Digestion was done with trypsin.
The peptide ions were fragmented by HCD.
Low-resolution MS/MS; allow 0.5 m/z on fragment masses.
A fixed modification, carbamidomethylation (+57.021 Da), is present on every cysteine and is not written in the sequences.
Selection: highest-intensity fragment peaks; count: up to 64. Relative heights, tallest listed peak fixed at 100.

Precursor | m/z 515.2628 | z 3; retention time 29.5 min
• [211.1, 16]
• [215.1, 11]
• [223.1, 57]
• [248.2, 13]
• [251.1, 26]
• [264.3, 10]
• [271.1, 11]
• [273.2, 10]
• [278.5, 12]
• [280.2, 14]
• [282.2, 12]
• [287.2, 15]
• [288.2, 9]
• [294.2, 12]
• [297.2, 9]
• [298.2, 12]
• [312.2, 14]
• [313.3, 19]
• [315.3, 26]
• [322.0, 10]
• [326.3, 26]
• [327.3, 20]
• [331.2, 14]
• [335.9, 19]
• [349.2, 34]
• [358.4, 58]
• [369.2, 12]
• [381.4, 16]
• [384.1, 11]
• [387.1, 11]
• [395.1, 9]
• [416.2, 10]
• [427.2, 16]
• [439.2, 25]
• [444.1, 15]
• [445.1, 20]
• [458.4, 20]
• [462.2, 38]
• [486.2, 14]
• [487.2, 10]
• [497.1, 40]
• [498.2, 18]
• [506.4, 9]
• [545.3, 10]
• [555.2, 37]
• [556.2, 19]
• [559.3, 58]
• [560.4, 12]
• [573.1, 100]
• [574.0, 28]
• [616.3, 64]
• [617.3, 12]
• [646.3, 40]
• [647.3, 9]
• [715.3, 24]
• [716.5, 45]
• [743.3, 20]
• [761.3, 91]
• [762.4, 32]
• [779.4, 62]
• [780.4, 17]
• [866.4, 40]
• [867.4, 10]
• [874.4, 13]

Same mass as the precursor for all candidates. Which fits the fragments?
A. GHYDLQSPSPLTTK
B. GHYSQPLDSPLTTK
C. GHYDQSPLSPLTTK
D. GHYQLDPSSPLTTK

B

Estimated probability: 99%
Peak annotations: [(223.1, "b(4)^2"), (248.2, "y(2)"), (287.2, "b(5)^2"), (331.2, "y(3)-H2O"), (335.9, "b(6)^2"), (349.2, "y(3)"), (381.4, "y(7)^2"), (445.1, "b(4)"), (462.2, "y(4)"), (486.2, "y(9)^2"), (555.2, "b(5)-H2O"), (559.3, "y(5)"), (560.4, "y(5) 13C"), (573.1, "b(5)"), (574.0, "b(5) 13C"), (646.3, "y(6)"), (647.3, "y(6) 13C"), (761.3, "y(7)"), (762.4, "y(7) 13C"), (874.4, "y(8)")]